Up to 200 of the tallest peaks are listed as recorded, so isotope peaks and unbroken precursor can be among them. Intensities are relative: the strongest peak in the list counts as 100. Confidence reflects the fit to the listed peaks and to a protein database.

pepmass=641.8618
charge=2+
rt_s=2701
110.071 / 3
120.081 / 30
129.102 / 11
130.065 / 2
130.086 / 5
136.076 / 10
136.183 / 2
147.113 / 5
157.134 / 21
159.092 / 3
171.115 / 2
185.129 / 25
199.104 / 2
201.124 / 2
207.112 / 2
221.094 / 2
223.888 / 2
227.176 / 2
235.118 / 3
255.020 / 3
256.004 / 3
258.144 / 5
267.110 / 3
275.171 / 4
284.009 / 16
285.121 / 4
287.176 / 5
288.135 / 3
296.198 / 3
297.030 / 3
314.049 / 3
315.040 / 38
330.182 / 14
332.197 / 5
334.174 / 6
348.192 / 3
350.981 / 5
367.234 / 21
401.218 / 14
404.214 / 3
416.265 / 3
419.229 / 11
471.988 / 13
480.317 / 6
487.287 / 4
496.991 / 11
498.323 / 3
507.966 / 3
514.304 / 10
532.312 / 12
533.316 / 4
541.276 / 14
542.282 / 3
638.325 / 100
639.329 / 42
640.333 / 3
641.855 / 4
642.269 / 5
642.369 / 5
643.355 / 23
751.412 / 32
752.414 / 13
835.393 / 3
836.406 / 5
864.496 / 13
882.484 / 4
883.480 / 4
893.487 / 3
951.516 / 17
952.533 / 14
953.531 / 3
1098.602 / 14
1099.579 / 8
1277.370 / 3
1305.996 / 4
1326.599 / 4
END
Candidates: {"IAFSLLPHEQK": "99%"}
Elemental formula: C60H95N15O16; Monoisotopic mass: 1281.7081 Da; Precursor error: +0.7 ppm; Source protein: Pre-rRNA-processing protein TSR1 homolog (TSR1, Q2NL82); Residues: 580-590; Protein's organism: Homo sapiens; Stretches of unproven order: I1-A2
Peak labels: y5 (638.325), y5 13C (639.329), y6 (751.412), Imm-F (120.081), b2 (185.129), a2 (157.134), y8 (951.516), internal-FSL-H2O (330.182), y4 (541.276), y9 (1098.602), b4-H2O (401.218), y6 13C (752.414), y7 (864.496), b5 (532.312), b4 (419.229), y1-H2O (129.102), b5-H2O (514.304), y1-NH3 (130.086), y1 (147.113), y2-NH3 (258.144), b3 (332.197), b5 13C (533.316), y2 (275.171), y4 13C (542.282), y5 13C2 (640.333), Imm-H (110.071), internal-PH (235.118), y3 (404.214), internal-FSL (348.192), internal-HE (267.110), internal-SL (201.124), internal-LL (227.176)

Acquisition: The sample under study is from Homo sapiens. The spectra were recorded with HCD fragmentation.